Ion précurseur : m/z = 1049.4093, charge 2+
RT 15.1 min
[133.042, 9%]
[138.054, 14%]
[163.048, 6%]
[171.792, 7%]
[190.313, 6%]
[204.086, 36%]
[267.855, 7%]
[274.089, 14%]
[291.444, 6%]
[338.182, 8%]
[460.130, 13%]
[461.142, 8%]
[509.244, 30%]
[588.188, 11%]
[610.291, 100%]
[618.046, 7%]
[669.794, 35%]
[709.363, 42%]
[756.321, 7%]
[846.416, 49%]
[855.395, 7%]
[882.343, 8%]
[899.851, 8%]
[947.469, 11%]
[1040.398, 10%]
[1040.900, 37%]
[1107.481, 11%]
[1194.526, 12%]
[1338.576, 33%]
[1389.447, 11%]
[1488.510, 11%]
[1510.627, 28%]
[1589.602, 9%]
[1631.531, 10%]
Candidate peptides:
1. C(pyrocam)GVC(cam)QGDGSSC(cam)THVTGNYR | 70%
Measured neutral mass: 2096.804 Da
Marked peaks:
imm. C(cam): 133.042
y_2: 338.182
b_4: 460.130
int(C(cam)QGD): 461.142
y_4: 509.244
b_5: 588.188
y_5: 610.291
y_12(2+): 669.794
y_6: 709.363
y_7: 846.416
y_16(2+): 899.851
y_8: 947.469
precursor-18(2+): 1040.398
precursor-17(2+): 1040.900
y_9: 1107.481
y_10: 1194.526
y_12: 1338.576
b_13: 1389.447
b_14: 1488.510
y_14: 1510.627

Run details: The sample analysed here came from Mus musculus. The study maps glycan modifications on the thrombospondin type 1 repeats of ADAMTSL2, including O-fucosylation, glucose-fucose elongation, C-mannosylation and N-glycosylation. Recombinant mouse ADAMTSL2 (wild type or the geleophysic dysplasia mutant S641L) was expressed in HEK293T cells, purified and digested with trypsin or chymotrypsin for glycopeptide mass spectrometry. Conditions of this sample: strain: HEK293T (expression host); material: purified recombinant ADAMTSL2-Myc-6xHis protein. enzyme=trypsin. Instrument: Q Exactive; fragmentation: HCD.